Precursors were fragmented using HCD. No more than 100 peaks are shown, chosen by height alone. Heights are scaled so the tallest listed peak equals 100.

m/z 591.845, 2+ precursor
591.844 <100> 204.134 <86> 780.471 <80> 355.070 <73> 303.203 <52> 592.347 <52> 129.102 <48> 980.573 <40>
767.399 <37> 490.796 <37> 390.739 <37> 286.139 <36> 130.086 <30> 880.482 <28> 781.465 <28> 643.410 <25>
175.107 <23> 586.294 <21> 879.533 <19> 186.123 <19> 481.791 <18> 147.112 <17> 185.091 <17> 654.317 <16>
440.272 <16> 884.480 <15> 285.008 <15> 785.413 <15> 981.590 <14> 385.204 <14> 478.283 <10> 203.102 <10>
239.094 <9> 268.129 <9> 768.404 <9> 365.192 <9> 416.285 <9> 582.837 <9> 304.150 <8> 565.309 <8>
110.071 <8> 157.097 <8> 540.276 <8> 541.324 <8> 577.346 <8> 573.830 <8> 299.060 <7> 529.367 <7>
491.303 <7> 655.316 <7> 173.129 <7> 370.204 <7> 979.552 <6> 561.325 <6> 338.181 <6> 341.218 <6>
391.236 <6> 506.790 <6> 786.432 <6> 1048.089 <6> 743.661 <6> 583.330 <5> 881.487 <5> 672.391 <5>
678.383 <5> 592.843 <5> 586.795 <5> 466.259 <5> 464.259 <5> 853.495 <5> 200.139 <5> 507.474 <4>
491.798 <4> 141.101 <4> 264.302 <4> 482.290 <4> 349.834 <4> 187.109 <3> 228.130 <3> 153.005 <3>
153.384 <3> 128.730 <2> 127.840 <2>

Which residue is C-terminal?
K, lysine.

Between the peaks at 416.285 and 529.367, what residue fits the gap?
The gap amounts to 113.082; the matching residue is leucine or isoleucine (L/I) at residue mass 113.084.

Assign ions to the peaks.
ion	m/z
y1 +K	147.112
y2 +G	204.134
y3 +V	303.203
y4 +I	416.285
y5 +I	529.367
y6 +N	643.410
y7 +H	780.471
y7^2+	390.739
y8 +V	879.533
y8^2+	440.272
y9 +T	980.573
y9^2+	490.796
y10^2+ +T	541.324
b2 +TT	203.102
b3 +T	304.150
b5 +VH	540.276
b6 +N	654.317
b7 +I	767.399
b8 +I	880.482
b9 +V	979.552
y1-H2O	129.102
y1-NH3	130.086
y2-H2O	186.123
y2-NH3	187.109
y9-H2O^2+	481.791
b2-H2O	185.091
b3-H2O	286.139
b4-H2O	385.204
a2	175.107
precursor-H2O^2+	582.837
precursor-NH3^2+	583.330
precursor^2+	591.844
internal VG	157.097
internal TVH	338.181
internal NII	341.218
internal HNI	365.192
internal VHNI	464.259
imm H	110.071
y9-H2O^2+ isotope	482.290
precursor^2+ isotope	592.347
b6 isotope	655.316
b7 isotope	768.404
b8 isotope	881.487

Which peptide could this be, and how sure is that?
- TTTVHNIIVGK (99%)

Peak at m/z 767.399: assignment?
m/z: 767.399 | Ion: b7 | Description: the first 7 residues (TTTVHNI), charge 1+

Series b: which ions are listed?
b2, b3, b5, b6, b7, b8 and b9.